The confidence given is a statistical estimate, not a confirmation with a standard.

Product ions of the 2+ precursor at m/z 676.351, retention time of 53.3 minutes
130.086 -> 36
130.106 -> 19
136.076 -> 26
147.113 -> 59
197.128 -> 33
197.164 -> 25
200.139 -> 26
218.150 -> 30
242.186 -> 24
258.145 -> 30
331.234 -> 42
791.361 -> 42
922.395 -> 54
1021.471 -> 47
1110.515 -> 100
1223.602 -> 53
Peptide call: KLTDSMDMVLAK 99%
Molecular formula: C57H102N14O19S2; Intensity explained: 80%; Backbone bonds with an ion: 7 of 11; Species: Mus musculus; Measured neutral mass: 1350.687 Da; Residues the ladder does not order: T3-D7
Peak assignments: 1110.52 -> y10; 147.11 -> y1; 922.40 -> b8; 1223.60 -> y11; 1021.47 -> b9; 331.23 -> y3; 791.36 -> b7; 130.09 -> y1-17; 218.15 -> y2; 200.14 -> y2-18; 242.19 -> b2

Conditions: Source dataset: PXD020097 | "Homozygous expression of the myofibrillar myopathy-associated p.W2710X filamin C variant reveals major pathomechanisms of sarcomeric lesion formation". The sample was taken from Mus musculus. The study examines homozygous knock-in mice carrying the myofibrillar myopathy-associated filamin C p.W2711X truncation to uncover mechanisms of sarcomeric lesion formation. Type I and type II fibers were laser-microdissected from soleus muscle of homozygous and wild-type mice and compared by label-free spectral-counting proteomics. Recorded for this sample: material: soleus muscle fiber sarcoplasm, laser-microdissected; extract: tryptic digest. Protein cleavage by trypsin. Recorded on Q Exactive.